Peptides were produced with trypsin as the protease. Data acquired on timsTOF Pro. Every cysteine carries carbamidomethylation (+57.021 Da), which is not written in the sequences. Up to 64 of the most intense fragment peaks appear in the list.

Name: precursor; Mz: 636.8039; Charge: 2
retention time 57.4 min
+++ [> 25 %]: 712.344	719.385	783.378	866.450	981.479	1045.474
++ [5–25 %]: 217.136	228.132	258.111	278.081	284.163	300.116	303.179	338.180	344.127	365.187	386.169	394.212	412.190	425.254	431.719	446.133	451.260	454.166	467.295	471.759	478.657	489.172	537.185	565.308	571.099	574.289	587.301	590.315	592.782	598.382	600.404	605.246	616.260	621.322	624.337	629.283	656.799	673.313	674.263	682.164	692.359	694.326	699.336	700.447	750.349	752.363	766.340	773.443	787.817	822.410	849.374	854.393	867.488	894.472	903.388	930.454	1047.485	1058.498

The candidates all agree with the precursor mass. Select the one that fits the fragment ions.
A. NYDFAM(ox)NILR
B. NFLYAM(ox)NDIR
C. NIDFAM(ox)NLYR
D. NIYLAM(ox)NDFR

It is C, NIDFAM(ox)NLYR.

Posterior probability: 99%
Ions assigned:
228.132: b2
338.180: y2
451.260: y3
565.308: y4
712.344: y5
719.385: y6-CH4SO
766.340: y6-NH3
783.378: y6
866.450: y7-CH4SO
930.454: y7
981.479: y8-CH4SO
1045.474: y8